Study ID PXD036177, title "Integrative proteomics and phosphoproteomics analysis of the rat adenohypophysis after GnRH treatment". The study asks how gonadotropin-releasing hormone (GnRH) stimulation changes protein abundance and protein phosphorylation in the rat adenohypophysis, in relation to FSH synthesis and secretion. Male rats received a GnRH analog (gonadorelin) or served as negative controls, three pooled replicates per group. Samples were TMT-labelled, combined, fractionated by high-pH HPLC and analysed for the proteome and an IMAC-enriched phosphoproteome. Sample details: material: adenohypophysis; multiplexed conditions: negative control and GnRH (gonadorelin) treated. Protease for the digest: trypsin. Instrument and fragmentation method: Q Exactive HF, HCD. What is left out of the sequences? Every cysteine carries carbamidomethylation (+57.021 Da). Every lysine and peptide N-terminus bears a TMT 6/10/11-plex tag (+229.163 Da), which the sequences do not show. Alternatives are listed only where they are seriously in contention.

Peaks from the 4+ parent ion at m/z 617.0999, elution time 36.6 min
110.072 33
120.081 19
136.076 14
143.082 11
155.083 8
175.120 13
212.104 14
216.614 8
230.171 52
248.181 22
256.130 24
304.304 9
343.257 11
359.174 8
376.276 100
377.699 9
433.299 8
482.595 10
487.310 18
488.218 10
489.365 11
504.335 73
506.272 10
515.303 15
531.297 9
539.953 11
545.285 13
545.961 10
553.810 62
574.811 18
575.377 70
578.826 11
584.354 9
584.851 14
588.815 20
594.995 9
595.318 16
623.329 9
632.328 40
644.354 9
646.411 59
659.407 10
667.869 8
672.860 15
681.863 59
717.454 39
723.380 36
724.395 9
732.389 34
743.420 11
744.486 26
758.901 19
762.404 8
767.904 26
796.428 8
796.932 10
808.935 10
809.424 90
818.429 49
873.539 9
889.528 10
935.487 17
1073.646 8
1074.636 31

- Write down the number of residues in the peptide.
  It has 17 residues.

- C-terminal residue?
  It is lysine (K).

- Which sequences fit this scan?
  KDTEEDSVTATLAAAQK
Estimated probability: 99%

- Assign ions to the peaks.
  [(143.082, "internal AA"), (230.171, "intact tag"), (376.276, "y1"), (487.310, "y2-NH3"), (504.335, "y2"), (531.297, "b5²⁺"), (575.377, "y3"), (588.815, "b6²⁺"), (623.329, "b7-H2O²⁺"), (632.328, "b7²⁺"), (646.411, "y4"), (672.860, "b8-H2O²⁺"), (681.863, "b8²⁺"), (717.454, "y5"), (723.380, "b9-H2O²⁺"), (732.389, "b9²⁺"), (758.901, "b10-H2O²⁺"), (767.904, "b10²⁺"), (809.424, "b11-H2O²⁺"), (818.429, "b11²⁺")]

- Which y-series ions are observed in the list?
  y1, y2, y3, y4 and y5.

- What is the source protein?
  Coiled-coil and C2 domain-containing protein 1B (Cc2d1b, Q5FVK6), residues 455 to 471.

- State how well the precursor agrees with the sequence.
  Computed m/z 617.0980, giving +3.1 ppm error.

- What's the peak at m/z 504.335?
  That peak, m/z 504.335, is y2: the last 2 residues (QK), charge 1+.